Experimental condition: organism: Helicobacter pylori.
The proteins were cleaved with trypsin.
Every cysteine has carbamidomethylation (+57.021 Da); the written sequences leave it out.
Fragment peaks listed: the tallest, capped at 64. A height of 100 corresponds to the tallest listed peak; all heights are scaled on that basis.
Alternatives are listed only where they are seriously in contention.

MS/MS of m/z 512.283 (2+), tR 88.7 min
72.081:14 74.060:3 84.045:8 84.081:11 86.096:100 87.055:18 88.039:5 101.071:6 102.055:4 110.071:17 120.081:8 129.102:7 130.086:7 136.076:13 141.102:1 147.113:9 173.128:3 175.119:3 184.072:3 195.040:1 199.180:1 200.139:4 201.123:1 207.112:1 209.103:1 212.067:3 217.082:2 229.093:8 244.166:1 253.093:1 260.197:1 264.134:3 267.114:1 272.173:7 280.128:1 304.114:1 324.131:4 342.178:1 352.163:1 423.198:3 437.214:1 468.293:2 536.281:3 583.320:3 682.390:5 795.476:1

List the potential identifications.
{"NNIVDHAIK": 0.99}

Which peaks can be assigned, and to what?
72.08 imm(V), 84.08 imm(K-NH3), 86.10 imm(L/I), 87.06 a1, 88.04 imm(D), 110.07 imm(H), 129.10 y1-H2O, 130.09 y1-NH3, 147.11 y1, 209.10 int HA, 212.07 b2-NH3, 229.09 b2, 253.09 int DH, 260.20 y2, 324.13 int DHA, 342.18 b3, 352.16 int VDH, 423.20 int VDHA, 437.21 int DHAI, 468.29 y4, 583.32 y5, 682.39 y6, 795.48 y7

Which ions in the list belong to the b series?
b2 and b3.

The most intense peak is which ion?
Assignment for m/z 86.096: imm(L/I), i.e. the immonium ion of leucine or isoleucine.